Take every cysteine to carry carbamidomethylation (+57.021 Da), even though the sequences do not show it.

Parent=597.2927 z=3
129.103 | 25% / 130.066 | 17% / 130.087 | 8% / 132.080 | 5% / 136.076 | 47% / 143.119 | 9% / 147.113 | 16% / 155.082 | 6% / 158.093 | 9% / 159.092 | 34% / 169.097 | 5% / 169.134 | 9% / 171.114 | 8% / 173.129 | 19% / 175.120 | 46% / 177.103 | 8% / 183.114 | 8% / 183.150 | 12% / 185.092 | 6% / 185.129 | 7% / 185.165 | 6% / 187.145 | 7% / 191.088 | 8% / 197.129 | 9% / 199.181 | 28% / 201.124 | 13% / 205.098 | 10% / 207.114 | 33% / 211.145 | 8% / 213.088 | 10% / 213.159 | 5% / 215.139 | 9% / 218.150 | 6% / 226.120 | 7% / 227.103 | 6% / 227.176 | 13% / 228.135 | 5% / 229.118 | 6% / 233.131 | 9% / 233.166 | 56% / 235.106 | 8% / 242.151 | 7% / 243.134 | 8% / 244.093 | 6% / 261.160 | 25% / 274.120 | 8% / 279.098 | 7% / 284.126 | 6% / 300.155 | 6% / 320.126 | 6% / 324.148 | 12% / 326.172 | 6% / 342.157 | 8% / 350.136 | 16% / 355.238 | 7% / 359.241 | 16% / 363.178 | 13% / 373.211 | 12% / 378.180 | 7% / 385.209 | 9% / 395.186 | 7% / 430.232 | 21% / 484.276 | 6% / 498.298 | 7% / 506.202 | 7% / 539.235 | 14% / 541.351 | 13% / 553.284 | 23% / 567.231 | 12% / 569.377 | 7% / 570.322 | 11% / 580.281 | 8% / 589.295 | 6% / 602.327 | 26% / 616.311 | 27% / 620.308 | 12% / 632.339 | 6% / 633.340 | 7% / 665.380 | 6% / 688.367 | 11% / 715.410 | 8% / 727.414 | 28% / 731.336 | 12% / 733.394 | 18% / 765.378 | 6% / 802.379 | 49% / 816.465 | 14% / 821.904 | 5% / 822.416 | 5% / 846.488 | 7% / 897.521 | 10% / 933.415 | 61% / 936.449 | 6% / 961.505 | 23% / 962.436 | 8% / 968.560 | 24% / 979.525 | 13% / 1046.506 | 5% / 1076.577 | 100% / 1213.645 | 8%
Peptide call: FGDAWHPYTLGADAIR
Chance of being right: 99%
Formula: C83H116N22O23
Monoisotopic mass: 1788.8584 Da
Share of listed intensity explained: 28%
Cleavages seen: 11 of 15
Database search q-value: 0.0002
Organism: Streptomyces rimosus
Order not shown by the fragments: A4-W5, G11-D13, A14-I15
What each peak is:
1076.577 → y10
136.076 → imm Y
175.120 → y1
159.092 → imm W
602.327 → y6
961.505 → y9-H2O
359.241 → y3
816.465 → y8
979.525 → y9
205.098 → b2
158.093 → y1-NH3
1213.645 → y11
177.103 → a2
715.410 → y7
242.151 → internal-LGA
395.186 → internal-AWH
244.093 → internal-GDA
320.126 → b3
300.155 → internal-DAI
821.904 → y15(2+)

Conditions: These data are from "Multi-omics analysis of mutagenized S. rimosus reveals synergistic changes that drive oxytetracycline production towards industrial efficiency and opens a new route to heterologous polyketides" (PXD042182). Sampled organism(s): Streptomyces rimosus subsp. rimosus. Sample details: material: cells. The peptides result from digestion with trypsin. These spectra were measured on Q Exactive HF. The peak lists were processed by MaxQuant, which moves fragments of known charge to their 1+ m/z.